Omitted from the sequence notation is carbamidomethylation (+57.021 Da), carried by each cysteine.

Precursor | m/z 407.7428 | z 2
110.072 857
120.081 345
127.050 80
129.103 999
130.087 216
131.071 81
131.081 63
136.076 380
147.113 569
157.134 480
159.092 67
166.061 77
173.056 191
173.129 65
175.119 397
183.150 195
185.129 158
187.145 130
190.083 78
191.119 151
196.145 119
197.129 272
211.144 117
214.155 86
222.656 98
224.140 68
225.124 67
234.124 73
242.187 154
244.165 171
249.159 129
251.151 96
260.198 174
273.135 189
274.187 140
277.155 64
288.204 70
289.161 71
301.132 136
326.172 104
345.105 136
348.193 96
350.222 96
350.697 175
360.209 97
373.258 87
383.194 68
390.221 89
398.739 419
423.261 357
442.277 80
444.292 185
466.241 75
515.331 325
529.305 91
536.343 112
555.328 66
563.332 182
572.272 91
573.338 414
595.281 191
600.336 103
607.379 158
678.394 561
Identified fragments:
175.12 y1
274.19 y2
373.26 y3
444.29 y4
573.34 y5
555.33 y5-H2O
224.14 b2-H2O
225.12 b2-NH3
214.16 a2
398.74 precursor-H2O^2
Candidate: QLEAVVR
Match confidence: near certain
PTMs: none
Elemental formula: C35H63N11O11
Theoretical neutral mass: 813.4709 Da
Intensity explained: 16%
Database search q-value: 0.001
Taxon: Danio rerio
Measured neutral mass: 813.471 Da

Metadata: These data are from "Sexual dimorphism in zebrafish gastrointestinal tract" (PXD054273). The biological source of the sample is Danio rerio. For digestion, trypsin was used. Fragmentation: HCD; instrument: Q Exactive HF.